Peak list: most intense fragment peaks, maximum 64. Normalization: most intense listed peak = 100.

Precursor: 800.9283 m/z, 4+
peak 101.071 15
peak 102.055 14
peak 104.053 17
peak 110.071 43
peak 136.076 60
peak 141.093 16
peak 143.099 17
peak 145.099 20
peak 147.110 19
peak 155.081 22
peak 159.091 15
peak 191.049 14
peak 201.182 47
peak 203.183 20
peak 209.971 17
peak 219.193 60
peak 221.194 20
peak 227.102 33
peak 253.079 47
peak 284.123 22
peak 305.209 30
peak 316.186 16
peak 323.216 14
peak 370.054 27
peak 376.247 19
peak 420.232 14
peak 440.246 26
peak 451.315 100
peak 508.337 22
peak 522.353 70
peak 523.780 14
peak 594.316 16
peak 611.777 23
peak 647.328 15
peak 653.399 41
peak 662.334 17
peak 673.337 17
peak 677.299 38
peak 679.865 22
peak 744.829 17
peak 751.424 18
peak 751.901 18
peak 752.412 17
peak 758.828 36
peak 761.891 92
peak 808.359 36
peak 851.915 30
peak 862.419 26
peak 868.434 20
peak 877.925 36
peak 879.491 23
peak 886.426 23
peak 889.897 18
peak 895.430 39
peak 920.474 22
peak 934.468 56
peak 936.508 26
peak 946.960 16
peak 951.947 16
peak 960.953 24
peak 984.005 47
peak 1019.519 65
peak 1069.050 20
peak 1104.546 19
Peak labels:
* 101.07 = Q immonium
* 102.06 = E immonium
* 104.05 = M immonium
* 110.07 = H immonium
* 284.12 = internal GPE
* 305.21 = tag ion
* 376.25 = b1
* 440.25 = y5^2+
* 451.32 = y1
* 522.35 = y2
* 523.78 = y7-H2O^2+
* 653.40 = y3
* 662.33 = b5
* 862.42 = b7
* 877.93 = b15^2+
* 879.49 = y5
* 934.47 = b16^2+
* 936.51 = y6
* 984.01 = b17^2+
* 1019.52 = b18^2+
* 1069.05 = b19^2+
* 1104.55 = b9
Proposed peptides: {"(itraq8)-AGGGDAELEIIDDHGLVAVQGPEMAK(itraq8)": "99%"}
Chemical formula: C124[13C]14H226N36[15N]2O46S
Explained intensity: 41%
Bond coverage: 14 of 25
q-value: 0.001
Protein: Aminomethyltransferase (C7M84_020794, A0A3R7LS18)
Taxon: Penaeus vannamei
Neutral mass: 3199.684 Da
Order not shown by the fragments: G2-D5, A6-E7, L8-E9, I10-G15, P22-E23

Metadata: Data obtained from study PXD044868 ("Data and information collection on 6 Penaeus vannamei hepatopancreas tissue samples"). The sample is from Penaeus vannamei. Sample conditions: material: hepatopancreas; treatment: white spot syndrome virus infection; time: 12 h post infection. For digestion, trypsin was used. Mass spectrometer: Q Exactive HF.